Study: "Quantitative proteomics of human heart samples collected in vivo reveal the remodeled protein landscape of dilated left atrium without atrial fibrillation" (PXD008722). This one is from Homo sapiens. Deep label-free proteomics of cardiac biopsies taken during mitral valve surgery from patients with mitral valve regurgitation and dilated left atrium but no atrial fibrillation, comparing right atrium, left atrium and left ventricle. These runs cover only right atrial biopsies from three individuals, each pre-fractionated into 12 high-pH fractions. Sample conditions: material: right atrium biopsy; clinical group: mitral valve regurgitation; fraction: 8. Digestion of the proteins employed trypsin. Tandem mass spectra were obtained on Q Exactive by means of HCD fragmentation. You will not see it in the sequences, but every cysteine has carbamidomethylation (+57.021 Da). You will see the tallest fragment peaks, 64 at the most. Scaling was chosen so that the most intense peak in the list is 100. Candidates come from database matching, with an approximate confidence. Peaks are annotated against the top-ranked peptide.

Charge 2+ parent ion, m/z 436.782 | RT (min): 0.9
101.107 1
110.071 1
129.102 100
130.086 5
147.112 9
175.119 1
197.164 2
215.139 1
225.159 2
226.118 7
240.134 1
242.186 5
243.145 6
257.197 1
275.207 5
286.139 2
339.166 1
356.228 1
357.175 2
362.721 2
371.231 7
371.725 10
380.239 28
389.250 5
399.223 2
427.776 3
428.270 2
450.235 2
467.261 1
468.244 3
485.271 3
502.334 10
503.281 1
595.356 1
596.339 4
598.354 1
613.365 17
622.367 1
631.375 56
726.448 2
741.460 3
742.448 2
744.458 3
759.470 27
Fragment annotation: y1 (147.112); y2 (275.207); y3 (389.250); y4 (502.334); y5 (631.375); y6 (759.470); y6^2+ (380.239); b2 (242.186); b3 (371.231); b5 (598.354); b6 (726.448); y1-H2O (129.102); y1-NH3 (130.086); y2-H2O (257.197); y5-H2O (613.365); y6-H2O (741.460); y6-NH3 (742.448); y6-NH3^2+ (371.725); b2-NH3 (225.159); prec-H2O^2+ (427.776); prec-NH3^2+ (428.270); internal-NK (243.145); internal-ELN-H2O (339.166); internal-LNK (356.228); internal-ELN (357.175); internal-KELN (485.271); immonium K (101.107)
Possible identities:
#1 IKELNKK [secure]
Formula: C39H73N11O11
Monoisotopic mass: 871.5491 Da
Share of listed intensity explained: 90%
Backbone bonds with an ion: 6 of 6
Order taken from the database: none